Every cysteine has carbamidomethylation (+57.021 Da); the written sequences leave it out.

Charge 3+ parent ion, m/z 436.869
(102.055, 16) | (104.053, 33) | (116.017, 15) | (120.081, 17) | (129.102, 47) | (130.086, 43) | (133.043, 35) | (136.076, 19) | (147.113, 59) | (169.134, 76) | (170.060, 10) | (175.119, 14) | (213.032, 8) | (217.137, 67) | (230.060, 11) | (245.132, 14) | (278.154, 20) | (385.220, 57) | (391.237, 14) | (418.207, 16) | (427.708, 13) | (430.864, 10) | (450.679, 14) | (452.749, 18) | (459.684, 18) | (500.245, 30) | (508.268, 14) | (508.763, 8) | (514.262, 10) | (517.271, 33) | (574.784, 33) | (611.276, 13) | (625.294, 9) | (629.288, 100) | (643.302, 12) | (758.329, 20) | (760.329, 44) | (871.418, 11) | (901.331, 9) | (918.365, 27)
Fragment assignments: y1 +K = 147.113, y2 +M = 278.154, y3 +I = 391.237, y7++ = 452.749, y8++ +E = 517.271, y9++ +D = 574.784, b7 = 918.365, b7++ = 459.684, y1-H2O = 129.102, y1-NH3 = 130.086, y8-H2O++ = 508.268, b7-NH3 = 901.331, b7-H2O++ = 450.679, a1 = 133.043, p-H2O+++ = 430.864, int RLD = 385.220, int ERLD = 514.262, E immonium = 102.055, M immonium = 104.053
ID: CDEERLDIMK 99%
Modifications: only the fixed ones | Explained intensity: 49% | Protein: Dual E2 ubiquitin-conjugating enzyme/E3 ubiquitin-protein ligase BIRC6 (BIRC6, Q9NR09) | Location: 4601-4610 | Observed mass: 1307.585 Da | Order not fixed by the main ion series: E4-D7

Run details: Derived from Homo sapiens. Experimental condition: material: colorectal tissue, microdissected cells (FFPE); clinical group: cancer. The protein sample was treated with trypsin for digestion. Fragmentation method: HCD.